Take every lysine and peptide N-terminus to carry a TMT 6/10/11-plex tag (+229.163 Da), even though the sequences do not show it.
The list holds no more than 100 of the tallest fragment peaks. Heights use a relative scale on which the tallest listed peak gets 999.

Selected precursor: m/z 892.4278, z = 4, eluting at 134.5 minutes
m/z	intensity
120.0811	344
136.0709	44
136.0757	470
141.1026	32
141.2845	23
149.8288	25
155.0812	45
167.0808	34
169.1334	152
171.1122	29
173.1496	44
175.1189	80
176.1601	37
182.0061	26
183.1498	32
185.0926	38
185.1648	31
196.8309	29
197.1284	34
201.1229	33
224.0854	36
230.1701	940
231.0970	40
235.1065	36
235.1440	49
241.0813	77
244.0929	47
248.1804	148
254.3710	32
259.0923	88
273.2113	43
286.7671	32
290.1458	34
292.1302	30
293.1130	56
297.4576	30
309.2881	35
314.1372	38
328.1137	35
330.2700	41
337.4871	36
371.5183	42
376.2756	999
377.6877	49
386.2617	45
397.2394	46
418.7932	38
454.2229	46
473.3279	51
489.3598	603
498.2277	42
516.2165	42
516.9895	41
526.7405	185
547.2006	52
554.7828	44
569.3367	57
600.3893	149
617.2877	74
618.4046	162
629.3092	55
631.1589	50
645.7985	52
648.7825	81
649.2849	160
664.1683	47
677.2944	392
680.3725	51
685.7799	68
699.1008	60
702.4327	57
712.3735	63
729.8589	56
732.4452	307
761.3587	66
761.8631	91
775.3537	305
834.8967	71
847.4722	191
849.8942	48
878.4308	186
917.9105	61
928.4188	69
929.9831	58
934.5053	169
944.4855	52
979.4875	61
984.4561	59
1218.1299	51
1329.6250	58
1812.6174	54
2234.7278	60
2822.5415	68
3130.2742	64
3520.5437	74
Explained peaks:
y1: 376.28
intact tag: 230.17
y2: 489.36
Y immonium: 136.08
b11++: 677.29
F immonium: 120.08
y4: 732.45
b13++: 775.35
y5: 847.47
b8++: 526.74
y6: 934.51
y3: 618.40
PV-CO internal: 169.13
y3-H2O: 600.39
EE internal: 259.09
b10++: 648.78
EE-H2O internal: 241.08
b3-H3PO4: 569.34
YE internal: 293.11
NE internal: 244.09
GP internal: 155.08
b7++: 498.23
EE-CO internal: 231.10
FS internal: 235.11
PV internal: 197.13
SL internal: 201.12
Best match: NRS(ph)GEAAGPM(ox)GPVFSSLVYEEESDNELK (prob. 90%)
PTMs: phosphorylation on S3 and oxidation on M10; Chemical formula: C144[13C]8H239N36[15N]2O56PS; Precursor error: +3.7 ppm; Order taken from the database: N1-A7, P9-M10, P12-V13, F14-E22

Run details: The material is from Arabidopsis thaliana. Experimental condition: material: leaf thylakoid membrane; extract: phosphopeptides (Fe3+-NTA IMAC enrichment); fraction: 03. The peptides come from proteins digested with trypsin. Instrument = Q Exactive.